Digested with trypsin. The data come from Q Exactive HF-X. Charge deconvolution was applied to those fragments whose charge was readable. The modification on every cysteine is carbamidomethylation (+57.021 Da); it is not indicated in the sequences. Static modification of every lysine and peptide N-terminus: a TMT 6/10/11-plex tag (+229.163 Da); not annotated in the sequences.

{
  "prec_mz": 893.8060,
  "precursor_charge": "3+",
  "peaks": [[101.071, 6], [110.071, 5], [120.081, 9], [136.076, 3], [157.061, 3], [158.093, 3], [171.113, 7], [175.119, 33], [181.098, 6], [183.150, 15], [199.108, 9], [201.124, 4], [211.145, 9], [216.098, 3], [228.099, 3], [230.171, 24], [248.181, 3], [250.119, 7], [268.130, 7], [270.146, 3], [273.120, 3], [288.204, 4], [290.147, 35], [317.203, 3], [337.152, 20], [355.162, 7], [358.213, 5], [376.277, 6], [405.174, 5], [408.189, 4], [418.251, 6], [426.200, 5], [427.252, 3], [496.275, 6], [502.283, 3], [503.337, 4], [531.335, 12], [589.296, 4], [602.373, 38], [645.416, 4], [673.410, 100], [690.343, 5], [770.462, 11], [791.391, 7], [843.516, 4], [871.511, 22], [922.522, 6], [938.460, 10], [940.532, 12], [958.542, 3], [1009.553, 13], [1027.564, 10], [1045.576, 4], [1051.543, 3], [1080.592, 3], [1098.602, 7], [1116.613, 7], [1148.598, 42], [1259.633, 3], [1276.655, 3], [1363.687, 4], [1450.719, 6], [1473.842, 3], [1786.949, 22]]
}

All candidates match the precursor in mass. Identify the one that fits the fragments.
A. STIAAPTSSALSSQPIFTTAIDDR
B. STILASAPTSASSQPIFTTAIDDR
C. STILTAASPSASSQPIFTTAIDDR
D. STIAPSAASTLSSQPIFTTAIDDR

STIAAPTSSALSSQPIFTTAIDDR (A).

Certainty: confident, 99%
Ions assigned: 673.410 -> b5+ | 1148.598 -> y10+ | 602.373 -> b4+ | 290.147 -> y2+ | 175.119 -> y1+ | 230.171 -> whole tag | 871.511 -> b7+ | 183.150 -> internal PI-CO | 531.335 -> b3+ | 940.532 -> b8-H2O+ | 770.462 -> b6+ | 1027.564 -> b9-H2O+ | 938.460 -> y8+ | 211.145 -> internal PI | 199.108 -> internal PT | 120.081 -> imm. F | 1116.613 -> b10+ | 1098.602 -> b10-H2O+ | 791.391 -> y7+ | 171.113 -> internal PT-CO | 181.098 -> internal PT-H2O | 1450.719 -> y13+ | 418.251 -> b2+ | 101.071 -> imm. Q | 690.343 -> y6+ | 405.174 -> y3+ | 358.213 -> internal PIF | 201.124 -> internal LS | 843.516 -> a7+ | 1045.576 -> b9+ | 1363.687 -> y12+ | 503.337 -> a3+ | 645.416 -> a5+ | 589.296 -> y5+ | 958.542 -> b8+ | 216.098 -> internal SQ | 158.093 -> y1-NH3+ | 1051.543 -> y9+ | 1259.633 -> y11-NH3+ | 273.120 -> y2-NH3+ | 270.146 -> internal APT | 317.203 -> b1+ | 1276.655 -> y11+